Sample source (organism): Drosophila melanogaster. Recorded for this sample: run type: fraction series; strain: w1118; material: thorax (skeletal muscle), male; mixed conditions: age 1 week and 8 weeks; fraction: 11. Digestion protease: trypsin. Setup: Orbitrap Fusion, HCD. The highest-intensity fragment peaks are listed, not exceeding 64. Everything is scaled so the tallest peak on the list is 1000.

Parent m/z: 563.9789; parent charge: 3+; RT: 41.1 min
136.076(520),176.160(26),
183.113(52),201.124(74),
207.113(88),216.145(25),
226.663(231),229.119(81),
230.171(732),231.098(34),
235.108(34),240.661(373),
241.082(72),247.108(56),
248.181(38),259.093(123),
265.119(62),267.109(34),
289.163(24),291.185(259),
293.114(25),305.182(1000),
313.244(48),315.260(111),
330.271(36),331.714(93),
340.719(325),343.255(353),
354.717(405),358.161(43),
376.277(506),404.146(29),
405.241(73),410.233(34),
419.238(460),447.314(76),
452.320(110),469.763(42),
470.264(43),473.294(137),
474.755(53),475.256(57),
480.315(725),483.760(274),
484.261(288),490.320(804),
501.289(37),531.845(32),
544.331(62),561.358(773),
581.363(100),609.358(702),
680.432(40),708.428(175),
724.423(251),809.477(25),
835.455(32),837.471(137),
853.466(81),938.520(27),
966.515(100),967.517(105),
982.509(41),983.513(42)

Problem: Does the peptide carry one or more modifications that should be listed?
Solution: Yes, it has a TMT 6/10/11-plex tag on the N-terminus and a TMT 6/10/11-plex tag on K10.

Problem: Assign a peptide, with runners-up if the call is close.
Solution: (tmt)-LHEVEEYANK(tmt)
P(correct): 0.99

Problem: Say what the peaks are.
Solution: b3 2+ (305.182), y2 (490.320), y3 (561.358), tag ion (230.171), b2 (480.315), b3 (609.358), imm Y (136.076), y1 (376.277), b5 2+ (419.238), b4 2+ (354.717), b2 2+ (240.661), b1 (343.255), b6 2+ iso1 (484.261), b6 2+ (483.760), y4 (724.423), b4 (708.428), y2-NH3 (473.294), b5 (837.471), internal EE (259.093), a1 (315.260), a2 (452.320), b6 iso1 (967.517), a3 (581.363), b6 (966.515), internal YA-CO (207.113), internal EV (229.119), y5 (853.466), internal EV-CO (201.124), internal EE-H2O (241.082), y3-NH3 (544.331), internal EY-CO (265.119), b6-H2O 2+ iso1 (475.256), b6-H2O 2+ (474.755), internal EVE (358.161), y6 iso1 (983.513), y6 (982.509), a4 (680.432), internal EE-CO (231.098), b5-H2O 2+ (410.233), internal HE (267.109), internal YA (235.108), y5-H2O (835.455), a6 (938.520), a5 (809.477), internal EY (293.114)

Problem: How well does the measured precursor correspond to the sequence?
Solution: That is an error of +0.6 ppm, since the calculated m/z is 563.9786.

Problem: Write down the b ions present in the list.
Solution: b1, b2, b3, b4, b5 and b6.

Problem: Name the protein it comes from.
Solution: Gamma-soluble NSF attachment protein (gammaSnap1, Q9U6R9), residues 94 to 103.